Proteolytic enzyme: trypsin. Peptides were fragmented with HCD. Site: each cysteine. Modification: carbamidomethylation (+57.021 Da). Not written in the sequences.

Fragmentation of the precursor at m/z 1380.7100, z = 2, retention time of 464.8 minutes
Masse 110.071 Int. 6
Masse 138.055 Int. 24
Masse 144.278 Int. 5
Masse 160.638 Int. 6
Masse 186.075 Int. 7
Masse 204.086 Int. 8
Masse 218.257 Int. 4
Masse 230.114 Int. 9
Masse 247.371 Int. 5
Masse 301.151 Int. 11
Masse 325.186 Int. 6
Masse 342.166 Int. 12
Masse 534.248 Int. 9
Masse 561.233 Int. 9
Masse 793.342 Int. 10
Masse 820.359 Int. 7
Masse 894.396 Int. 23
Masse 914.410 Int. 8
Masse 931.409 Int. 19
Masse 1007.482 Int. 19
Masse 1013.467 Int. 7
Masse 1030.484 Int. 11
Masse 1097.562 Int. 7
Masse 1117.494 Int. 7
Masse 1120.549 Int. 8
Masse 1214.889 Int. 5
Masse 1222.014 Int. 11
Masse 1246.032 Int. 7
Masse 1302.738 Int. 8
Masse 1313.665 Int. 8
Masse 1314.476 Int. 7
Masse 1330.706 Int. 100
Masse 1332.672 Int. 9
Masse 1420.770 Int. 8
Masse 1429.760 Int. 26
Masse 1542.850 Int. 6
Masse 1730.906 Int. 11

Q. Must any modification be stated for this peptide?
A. No reportable modification.

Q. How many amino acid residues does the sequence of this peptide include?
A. 25 residues in total.

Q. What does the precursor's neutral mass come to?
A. 2759.405 Da, obtained as 2 × (m/z − 1.00728).

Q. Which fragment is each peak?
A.
230.114,b2
301.151,b3
534.248,y5
561.233,b5
793.342,y7
894.396,y8
914.410,b8-NH3
931.409,b8
1007.482,y9
1013.467,b9-NH3
1030.484,b9
1120.549,y10
1313.665,b12-H2O
1330.706,y12
1429.760,y13
1542.850,y14
1730.906,y16

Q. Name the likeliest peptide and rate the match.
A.
1. TQAMEEQLVSTLVPLLLTMQEGNSK | 99%

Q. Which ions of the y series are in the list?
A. y5, y7, y8, y9, y10, y12, y13, y14 and y16.

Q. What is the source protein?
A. Maestro heat-like repeat-containing protein family member 7 (MROH7, Q68CQ1), residues 1120 to 1144.